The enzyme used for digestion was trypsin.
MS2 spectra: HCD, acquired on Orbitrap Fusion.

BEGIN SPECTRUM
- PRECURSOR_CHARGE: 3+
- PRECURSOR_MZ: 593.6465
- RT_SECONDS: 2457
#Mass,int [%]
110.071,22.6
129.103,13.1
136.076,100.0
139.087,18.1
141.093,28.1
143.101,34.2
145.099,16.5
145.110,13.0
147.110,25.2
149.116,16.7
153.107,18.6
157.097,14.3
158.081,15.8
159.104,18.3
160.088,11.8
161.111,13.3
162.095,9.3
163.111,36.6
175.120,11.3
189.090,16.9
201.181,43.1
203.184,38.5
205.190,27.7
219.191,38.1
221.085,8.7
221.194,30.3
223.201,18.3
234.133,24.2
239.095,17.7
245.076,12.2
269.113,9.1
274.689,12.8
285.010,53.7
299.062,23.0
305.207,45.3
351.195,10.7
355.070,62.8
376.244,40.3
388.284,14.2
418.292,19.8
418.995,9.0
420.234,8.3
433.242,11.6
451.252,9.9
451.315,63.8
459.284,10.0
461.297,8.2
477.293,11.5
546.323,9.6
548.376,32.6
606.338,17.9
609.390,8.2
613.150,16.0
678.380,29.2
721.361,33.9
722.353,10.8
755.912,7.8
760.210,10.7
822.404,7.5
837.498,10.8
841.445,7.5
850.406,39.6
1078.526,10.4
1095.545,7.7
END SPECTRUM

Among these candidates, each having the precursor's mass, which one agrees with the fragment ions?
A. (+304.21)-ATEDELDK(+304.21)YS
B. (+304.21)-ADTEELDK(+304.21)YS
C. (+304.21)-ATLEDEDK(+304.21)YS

A, peptide (+304.21)-ATEDELDK(+304.21)YS. Totals of matched b and y ions: 8 for A, 6 for B and 5 for C.

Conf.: high, 99%
What each peak is: immonium Y 136.076, y2 269.113, b1 376.244, b2-H2O 459.284, b2 477.293, b3 606.338, b4 721.361, b8(2+) 755.912, b5 850.406, b7 1078.526